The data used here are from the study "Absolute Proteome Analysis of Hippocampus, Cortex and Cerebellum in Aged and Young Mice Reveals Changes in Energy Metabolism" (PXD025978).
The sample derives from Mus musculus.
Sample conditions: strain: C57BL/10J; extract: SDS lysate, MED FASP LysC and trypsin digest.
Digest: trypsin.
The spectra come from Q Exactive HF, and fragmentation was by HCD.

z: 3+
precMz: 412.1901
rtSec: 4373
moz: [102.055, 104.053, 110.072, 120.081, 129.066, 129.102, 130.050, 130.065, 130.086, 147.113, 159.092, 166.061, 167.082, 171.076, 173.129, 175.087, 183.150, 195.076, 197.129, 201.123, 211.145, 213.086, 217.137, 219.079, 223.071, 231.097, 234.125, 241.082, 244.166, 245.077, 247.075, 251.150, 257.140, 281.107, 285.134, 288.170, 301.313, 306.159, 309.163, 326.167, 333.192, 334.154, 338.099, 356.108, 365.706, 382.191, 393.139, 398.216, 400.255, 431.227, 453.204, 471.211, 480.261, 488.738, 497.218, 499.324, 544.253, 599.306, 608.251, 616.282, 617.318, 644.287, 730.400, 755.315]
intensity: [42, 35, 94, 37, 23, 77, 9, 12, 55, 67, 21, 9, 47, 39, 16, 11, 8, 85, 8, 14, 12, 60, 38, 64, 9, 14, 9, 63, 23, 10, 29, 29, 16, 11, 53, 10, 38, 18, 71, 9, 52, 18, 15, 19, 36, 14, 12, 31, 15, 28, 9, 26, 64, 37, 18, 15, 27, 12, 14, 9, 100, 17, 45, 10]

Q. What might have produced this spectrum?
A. EEDMIHFWK
Conf.: 99%

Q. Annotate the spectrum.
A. 617.318 is y4, 110.072 is H immonium, 129.102 is y1-H2O, 309.163 is y4++, 147.113 is y1, 219.079 is internal DM-CO, 480.261 is y3, 241.082 is b2-H2O, 130.086 is y1-NH3, 285.134 is internal HF, 333.192 is y2, 730.400 is y5, 102.055 is a1, 488.738 is y7++, 120.081 is F immonium, 365.706 is y5++, 104.053 is M immonium, 398.216 is internal IHF, 247.075 is internal DM, 251.150 is internal IH, 431.227 is y6++, 544.253 is y8-H2O++, 471.211 is internal HFW, 159.092 is W immonium, 356.108 is b3-H2O, 306.159 is internal FW-CO, 497.218 is internal DMIH, 334.154 is internal FW, 257.140 is internal HF-CO, 382.191 is internal MIH, 231.097 is a2, 599.306 is y4-H2O, 245.077 is internal ED

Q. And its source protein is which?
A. NMDA receptor synaptonuclear signaling and neuronal migration factor (Nsmf, Q99NF2), residues 436 to 444.

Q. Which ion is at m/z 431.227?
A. You are looking at y6++ at m/z 431.227, which corresponds to the last 6 residues (MIHFWK), charge 2+.